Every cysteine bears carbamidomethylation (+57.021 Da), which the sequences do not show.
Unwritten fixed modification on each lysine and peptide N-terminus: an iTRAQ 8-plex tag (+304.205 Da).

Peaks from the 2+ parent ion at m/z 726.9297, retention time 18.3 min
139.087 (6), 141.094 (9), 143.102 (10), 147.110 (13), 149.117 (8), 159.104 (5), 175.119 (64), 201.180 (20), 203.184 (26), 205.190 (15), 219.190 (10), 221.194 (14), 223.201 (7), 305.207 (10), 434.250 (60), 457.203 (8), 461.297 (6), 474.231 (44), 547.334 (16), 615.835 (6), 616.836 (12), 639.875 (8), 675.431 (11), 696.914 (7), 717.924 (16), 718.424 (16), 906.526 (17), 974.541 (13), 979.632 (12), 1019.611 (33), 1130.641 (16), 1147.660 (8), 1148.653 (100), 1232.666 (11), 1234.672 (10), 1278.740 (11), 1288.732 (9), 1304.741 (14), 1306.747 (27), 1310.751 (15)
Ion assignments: [(175.12, "y_1"), (434.25, "b_1"), (457.20, "y_4-NH3"), (474.23, "y_4"), (547.33, "b_2"), (639.88, "b_6++"), (717.92, "p-H2O++"), (718.42, "p-NH3++"), (906.53, "y_5"), (979.63, "b_3"), (1019.61, "y_6"), (1278.74, "b_6")]
Call: EIKPSDR, probability 85%
Modified residues: only the fixed ones
Chemical formula: C49[13C]14H109N17[15N]2O19
Monoisotopic mass: 1451.8558 Da
Precursor error: -7.5 ppm
Matched intensity: 42%
Bonds covered: 4 of 6
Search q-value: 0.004
Measured neutral mass: 1451.845 Da
Residues whose order the peaks leave open: P4-D6

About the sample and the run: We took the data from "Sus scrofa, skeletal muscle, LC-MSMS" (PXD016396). Organism: Sus scrofa domesticus. Proteins were proteolysed with trypsin. MS/MS on Orbitrap Fusion, fragmentation by HCD.